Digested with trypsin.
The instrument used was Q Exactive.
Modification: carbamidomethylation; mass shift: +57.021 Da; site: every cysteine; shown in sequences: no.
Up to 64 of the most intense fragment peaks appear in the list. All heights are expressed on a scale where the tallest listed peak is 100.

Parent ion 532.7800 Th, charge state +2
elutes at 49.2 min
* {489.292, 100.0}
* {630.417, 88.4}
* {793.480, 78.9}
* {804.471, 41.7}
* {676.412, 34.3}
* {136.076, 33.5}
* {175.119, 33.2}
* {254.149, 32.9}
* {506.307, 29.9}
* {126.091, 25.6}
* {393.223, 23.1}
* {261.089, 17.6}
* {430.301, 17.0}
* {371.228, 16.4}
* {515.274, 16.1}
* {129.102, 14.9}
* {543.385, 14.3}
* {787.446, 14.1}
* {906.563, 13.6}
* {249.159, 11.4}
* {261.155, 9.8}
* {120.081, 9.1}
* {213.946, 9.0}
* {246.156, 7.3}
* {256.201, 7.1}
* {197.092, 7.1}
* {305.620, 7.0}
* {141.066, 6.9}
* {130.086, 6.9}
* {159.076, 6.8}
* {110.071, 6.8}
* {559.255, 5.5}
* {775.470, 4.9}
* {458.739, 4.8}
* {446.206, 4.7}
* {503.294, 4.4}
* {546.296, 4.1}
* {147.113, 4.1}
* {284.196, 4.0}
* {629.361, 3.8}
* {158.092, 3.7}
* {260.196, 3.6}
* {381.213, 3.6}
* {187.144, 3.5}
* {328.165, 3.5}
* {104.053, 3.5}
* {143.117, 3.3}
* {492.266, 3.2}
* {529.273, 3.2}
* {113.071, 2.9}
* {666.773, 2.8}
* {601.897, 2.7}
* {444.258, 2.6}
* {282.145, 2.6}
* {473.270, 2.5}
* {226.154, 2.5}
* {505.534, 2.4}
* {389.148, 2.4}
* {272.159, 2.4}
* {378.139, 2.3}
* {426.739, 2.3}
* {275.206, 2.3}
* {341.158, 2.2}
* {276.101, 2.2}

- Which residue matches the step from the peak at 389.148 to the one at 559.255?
  The distance between the peaks is 170.107, which fits the residue mass of lysine (K) with acetylation, 170.106.

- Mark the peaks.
  175.119 -> y(1) +R, 246.156 -> y(2) +A, 393.223 -> y(3) +F, 506.307 -> y(4) +I, 676.412 -> y(5) +K[+42.0106], 804.471 -> y(6) +Q, 261.089 -> b(2) +[+42.0106]-AM[+15.9949], 389.148 -> b(3) +Q, 559.255 -> b(4) +K[+42.0106], 158.092 -> y(1)-NH3, 787.446 -> y(6)-NH3, 197.092 -> b(2)-CH4SO, 446.206 -> int. M[+15.9949]QK[+42.0106], 104.053 -> M immonium, 120.081 -> F immonium, 126.091 -> K(ac)-NH3 immonium, 143.117 -> K(ac) immonium

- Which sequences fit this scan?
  {"[+42.0106]-AM[+15.9949]QK[+42.0106]IFAR": "confident"}

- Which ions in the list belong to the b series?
  b2, b3 and b4.

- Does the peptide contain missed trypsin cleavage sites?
  The peptide contains none.